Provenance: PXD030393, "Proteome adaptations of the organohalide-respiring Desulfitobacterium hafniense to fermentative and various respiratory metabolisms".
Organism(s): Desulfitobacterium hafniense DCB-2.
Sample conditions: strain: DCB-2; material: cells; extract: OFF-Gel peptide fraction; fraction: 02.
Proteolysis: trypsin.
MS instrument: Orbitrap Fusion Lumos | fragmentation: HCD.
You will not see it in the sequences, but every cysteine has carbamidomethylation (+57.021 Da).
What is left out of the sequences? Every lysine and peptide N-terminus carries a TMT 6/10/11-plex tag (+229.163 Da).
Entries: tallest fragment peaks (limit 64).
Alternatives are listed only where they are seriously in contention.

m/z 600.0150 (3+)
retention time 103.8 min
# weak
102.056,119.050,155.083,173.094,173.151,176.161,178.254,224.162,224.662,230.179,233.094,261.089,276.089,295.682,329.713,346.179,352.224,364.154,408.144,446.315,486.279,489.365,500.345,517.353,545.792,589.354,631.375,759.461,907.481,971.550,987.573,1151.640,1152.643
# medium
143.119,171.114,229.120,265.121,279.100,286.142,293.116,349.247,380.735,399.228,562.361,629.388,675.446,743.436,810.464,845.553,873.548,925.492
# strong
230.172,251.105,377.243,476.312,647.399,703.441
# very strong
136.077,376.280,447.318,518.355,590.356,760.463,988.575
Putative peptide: FVNIGLDYEAAK (prob. 99%)
Mods: only the fixed ones
Molecular formula: C78[13C]8H134N16[15N]2O23
Mass error: +8.5 ppm
Share of listed intensity explained: 94%
Cleavages seen: 11 of 11
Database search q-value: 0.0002
Protein match: aspartate kinase (Dhaf_3243, B8G1K9)
Position in protein: 88-99
Organism: Desulfitobacterium hafniense
Residues whose order the peaks leave open: none
Assigned peaks:
* 102.056 = imm. E
* 136.077 = imm. Y
* 143.119 = int IG-CO
* 171.114 = int IG
* 224.162 = y2^2
* 229.120 = int LD
* 230.172 = whole tag
* 251.105 = int DY-CO
* 265.121 = int YE-CO
* 279.100 = int DY
* 286.142 = int GLD
* 293.116 = int YE
* 349.247 = a1
* 364.154 = int YEA
* 376.280 = y1
* 377.243 = b1
* 399.228 = int IGLD
* 408.144 = int DYE
* 447.318 = y2
* 476.312 = b2
* 500.345 = y3-H2O
* 518.355 = y3
* 562.361 = a3
* 590.356 = b3
* 629.388 = y4-H2O
* 647.399 = y4
* 675.446 = a4
* 703.441 = b4
* 743.436 = b5-NH3
* 760.463 = b5
* 810.464 = y5
* 845.553 = a6
* 873.548 = b6
* 907.481 = y6-H2O
* 925.492 = y6
* 971.550 = b7-NH3
* 988.575 = b7
* 1151.640 = b8
* 1152.643 = b8 M+1